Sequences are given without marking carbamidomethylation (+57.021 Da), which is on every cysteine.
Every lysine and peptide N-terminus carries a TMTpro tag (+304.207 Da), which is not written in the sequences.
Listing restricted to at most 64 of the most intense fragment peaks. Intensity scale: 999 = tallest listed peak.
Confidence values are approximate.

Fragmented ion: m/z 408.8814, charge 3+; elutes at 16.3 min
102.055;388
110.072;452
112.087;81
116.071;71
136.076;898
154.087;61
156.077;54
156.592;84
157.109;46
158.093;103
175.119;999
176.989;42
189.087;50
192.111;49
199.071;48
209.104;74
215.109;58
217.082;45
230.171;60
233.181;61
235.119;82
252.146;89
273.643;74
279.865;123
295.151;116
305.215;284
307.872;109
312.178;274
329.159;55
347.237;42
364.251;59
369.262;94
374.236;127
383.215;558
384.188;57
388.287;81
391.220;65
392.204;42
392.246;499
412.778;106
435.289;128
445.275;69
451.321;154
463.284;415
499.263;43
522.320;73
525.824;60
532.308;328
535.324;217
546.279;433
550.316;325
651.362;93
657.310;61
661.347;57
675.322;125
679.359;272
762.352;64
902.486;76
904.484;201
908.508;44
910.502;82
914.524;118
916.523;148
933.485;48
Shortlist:
#1 SASEYAHR (0.99)
Calculated mass: 1223.6219 Da
Explained intensity: 75%
Bonds covered: 7 of 7
Protein match: Perilipin-3 (PLIN3, O60664)
Measured neutral mass: 1223.622 Da
Peptide ends: one end was not made by the enzyme
Order not shown by the fragments: none
Matched peaks:
| m/z | ion |
|---|---|
| 102.06 | imm E |
| 110.07 | imm H |
| 112.09 | imm R-NH3 |
| 136.08 | imm Y |
| 156.59 | y(2)++ |
| 157.11 | y(1)-H2O+ |
| 158.09 | y(1)-NH3+ |
| 175.12 | y(1)+ |
| 189.09 | internal SE-CO |
| 192.11 | y(3)++ |
| 199.07 | internal SE-H2O |
| 209.10 | internal AH |
| 217.08 | internal SE |
| 273.64 | y(4)++ |
| 295.15 | y(2)-NH3+ |
| 305.22 | whole tag |
| 312.18 | y(2)+ |
| 329.16 | y(5)-H2O++ |
| 364.25 | a(1)+ |
| 383.22 | y(3)+ |
| 392.25 | b(1)+ |
| 435.29 | a(2)+ |
| 445.28 | b(2)-H2O+ |
| 463.28 | b(2)+ |
| 522.32 | a(3)+ |
| 532.31 | b(3)-H2O+ |
| 546.28 | y(4)+ |
| 550.32 | b(3)+ |
| 651.36 | a(4)+ |
| 657.31 | y(5)-H2O+ |
| 661.35 | b(4)-H2O+ |
| 675.32 | y(5)+ |
| 679.36 | b(4)+ |
| 762.35 | y(6)+ |

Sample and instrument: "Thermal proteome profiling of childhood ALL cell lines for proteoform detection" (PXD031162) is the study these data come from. The sample was taken from Homo sapiens. Sample details: material: cells; health: childhood B cell precursor acute lymphoblastic leukemia; extract: soluble protein after heat treatment; fraction: 55. Digestion: trypsin. Instrument = Q Exactive HF; fragmentation = HCD.